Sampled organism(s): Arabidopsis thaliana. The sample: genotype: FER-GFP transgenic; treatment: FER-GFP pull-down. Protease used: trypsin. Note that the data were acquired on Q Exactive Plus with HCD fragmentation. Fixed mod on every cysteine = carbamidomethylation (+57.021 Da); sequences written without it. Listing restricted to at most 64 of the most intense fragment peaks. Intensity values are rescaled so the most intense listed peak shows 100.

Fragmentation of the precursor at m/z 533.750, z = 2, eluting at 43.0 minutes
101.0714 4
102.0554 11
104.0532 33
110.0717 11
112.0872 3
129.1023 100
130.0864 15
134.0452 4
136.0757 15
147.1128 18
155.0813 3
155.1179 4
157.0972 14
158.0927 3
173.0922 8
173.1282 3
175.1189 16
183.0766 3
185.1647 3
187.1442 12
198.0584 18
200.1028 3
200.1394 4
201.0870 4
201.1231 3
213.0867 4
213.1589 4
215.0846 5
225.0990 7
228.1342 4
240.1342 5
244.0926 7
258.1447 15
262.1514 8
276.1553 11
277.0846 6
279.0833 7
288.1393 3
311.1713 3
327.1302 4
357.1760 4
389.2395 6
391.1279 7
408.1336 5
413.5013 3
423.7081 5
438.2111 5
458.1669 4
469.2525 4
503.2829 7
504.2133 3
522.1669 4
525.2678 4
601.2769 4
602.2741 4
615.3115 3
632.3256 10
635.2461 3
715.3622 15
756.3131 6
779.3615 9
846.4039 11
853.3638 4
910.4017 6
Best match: GVMM(ox)ENIEK (confident)
Modified residues: oxidation on M4 | Chemical formula: C43H75N11O16S2 | Theoretical neutral mass: 1065.4835 Da | Share of listed intensity explained: 61% | Bond coverage: 7 of 8 | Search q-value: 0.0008 | Order not fixed by the main ion series: G1-V2
Assigned peaks: 129.1023 is a2 | 104.0532 is imm(M) | 147.1128 is y1 | 130.0864 is y1-NH3 | 715.3622 is y6-CH4SO | 258.1447 is y2-H2O | 157.0972 is b2 | 846.4039 is y7-CH4SO | 102.0554 is imm(E) | 276.1553 is y2 | 632.3256 is y5 | 779.3615 is y6 | 279.0833 is internal MM(ox) | 503.2829 is y4 | 391.1279 is internal M(ox)EN | 244.0926 is internal EN | 277.0846 is internal M(ox)E | 389.2395 is y3 | 910.4017 is y7 | 522.1669 is internal MM(ox)EN | 357.1760 is internal ENI | 200.1394 is internal NI-CO | 228.1342 is internal NI | 504.2133 is internal M(ox)ENI | 288.1393 is b3